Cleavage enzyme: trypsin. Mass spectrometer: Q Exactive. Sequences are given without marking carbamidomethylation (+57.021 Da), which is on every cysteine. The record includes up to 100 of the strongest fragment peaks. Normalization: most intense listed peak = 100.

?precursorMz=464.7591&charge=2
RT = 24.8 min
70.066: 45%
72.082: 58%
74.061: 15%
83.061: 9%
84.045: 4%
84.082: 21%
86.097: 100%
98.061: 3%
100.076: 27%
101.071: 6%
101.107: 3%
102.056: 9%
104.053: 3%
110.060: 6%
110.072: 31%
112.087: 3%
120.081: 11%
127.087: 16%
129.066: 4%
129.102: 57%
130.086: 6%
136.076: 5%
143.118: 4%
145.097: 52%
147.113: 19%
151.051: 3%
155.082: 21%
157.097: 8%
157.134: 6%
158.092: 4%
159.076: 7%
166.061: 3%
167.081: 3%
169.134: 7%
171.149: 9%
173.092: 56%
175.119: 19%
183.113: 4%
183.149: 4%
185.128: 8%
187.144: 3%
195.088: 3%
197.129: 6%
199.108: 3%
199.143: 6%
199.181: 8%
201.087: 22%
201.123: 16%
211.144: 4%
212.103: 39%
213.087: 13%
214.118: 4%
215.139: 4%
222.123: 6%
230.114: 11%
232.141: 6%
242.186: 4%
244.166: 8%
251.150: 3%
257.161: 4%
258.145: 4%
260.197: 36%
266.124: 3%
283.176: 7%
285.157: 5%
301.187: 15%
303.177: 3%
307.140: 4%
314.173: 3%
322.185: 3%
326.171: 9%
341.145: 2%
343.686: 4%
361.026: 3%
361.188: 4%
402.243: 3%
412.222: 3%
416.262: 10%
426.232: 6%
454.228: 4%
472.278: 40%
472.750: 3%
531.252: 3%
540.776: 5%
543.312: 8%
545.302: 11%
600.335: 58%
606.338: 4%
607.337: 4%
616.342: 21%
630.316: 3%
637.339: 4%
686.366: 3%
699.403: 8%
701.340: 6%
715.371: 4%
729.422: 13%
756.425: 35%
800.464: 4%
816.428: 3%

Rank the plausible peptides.
ATGVGAPDLK
Confidence: 99%

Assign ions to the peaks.
147.113 is y1, 260.197 is y2, 472.278 is y4, 543.312 is y5, 600.335 is y6, 699.403 is y7, 756.425 is y8, 173.092 is b2, 230.114 is b3, 129.102 is y1-H2O, 130.086 is y1-NH3, 242.186 is y2-H2O, 155.082 is b2-H2O, 212.103 is b3-H2O, 145.097 is a2, 101.071 is int(GA-CO), 129.066 is int(GA), 157.097 is int(GV), 159.076 is int(TG), 213.087 is int(PD), 214.118 is int(GVG), 258.145 is int(TGV), 285.157 is int(GVGA), 326.171 is int(PDL), 341.145 is int(GAPD), 70.066 is P immonium, 72.082 is V immonium, 74.061 is T immonium, 84.082 is K-NH3 immonium, 86.097 is L/I immonium, 101.107 is K immonium
Likely co-fragmented peptide: AEIAEGAIR (2+, m/z 465.26): 175.119 is y1, 201.087 is b2, 314.173 is b3, 416.262 is y4, 545.302 is y5, 616.342 is y6, 729.422 is y7